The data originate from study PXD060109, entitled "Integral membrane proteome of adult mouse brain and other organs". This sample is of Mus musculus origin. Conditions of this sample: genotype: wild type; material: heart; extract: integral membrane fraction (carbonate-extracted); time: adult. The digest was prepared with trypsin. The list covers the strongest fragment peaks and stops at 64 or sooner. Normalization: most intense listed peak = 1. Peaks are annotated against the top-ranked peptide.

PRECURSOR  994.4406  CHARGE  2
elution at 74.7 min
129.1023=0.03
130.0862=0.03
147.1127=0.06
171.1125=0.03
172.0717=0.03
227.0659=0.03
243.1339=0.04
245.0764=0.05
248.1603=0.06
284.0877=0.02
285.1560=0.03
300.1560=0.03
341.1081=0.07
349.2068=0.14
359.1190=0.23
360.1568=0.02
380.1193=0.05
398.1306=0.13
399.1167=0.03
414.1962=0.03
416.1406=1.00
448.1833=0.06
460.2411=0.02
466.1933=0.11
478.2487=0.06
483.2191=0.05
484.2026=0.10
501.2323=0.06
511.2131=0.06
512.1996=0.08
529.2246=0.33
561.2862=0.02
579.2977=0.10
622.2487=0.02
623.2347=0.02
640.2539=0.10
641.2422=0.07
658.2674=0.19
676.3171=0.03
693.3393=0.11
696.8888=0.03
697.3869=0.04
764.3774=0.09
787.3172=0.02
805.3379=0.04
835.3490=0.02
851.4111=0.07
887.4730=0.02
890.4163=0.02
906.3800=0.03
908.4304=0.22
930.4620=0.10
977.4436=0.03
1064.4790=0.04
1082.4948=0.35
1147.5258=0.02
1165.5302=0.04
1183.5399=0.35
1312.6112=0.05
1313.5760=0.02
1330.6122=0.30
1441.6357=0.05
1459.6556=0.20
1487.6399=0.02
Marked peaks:
ion	m/z
y1 +K	147.1127
y2 +T	248.1603
y3 +T	349.2068
y4 +E	478.2487
y5 +T	579.2977
y6 +N	693.3393
y7 +A	764.3774
y8 +S	851.4111
y9 +G	908.4304
y11 +SS	1082.4948
y12 +T	1183.5399
y13 +F	1330.6122
y14 +E	1459.6556
b2 +S[+27.9949]E	245.0764
b3 +N	359.1190
b4 +G	416.1406
b5 +L	529.2246
b6 +E	658.2674
b7 +F	805.3379
b8 +T	906.3800
y1-H2O	129.1023
y1-NH3	130.0862
y4-H2O	460.2411
y5-H2O	561.2862
y6-NH3	676.3171
y9-H2O	890.4163
y10-H2O	977.4436
y11-H2O	1064.4790
y12-H2O	1165.5302
y13-H2O	1312.6112
y13-NH3	1313.5760
y14-H2O	1441.6357
b2-H2O	227.0659
b3-H2O	341.1081
b4-H2O	398.1306
b4-NH3	399.1167
b5-H2O	511.2131
b5-NH3	512.1996
b6-H2O	640.2539
b6-NH3	641.2422
b7-H2O	787.3172
a5	501.2323
int GL	171.1125
int NG	172.0717
int LE	243.1339
int NGL	285.1560
int GLE	300.1560
int ENGL	414.1962
Top hit: S[+27.9949]ENGLEFTSSGSANTETTK [medium, 65%]; alternatively [+27.9949]-SENGLEFTSSGSANTETTK [very low, 20%]
Protein: Non-selective voltage-gated ion channel VDAC1 (Vdac1, Q60932) | Position in protein: 48-66 | Species: Mus musculus | Precursor neutral mass: 1986.867 Da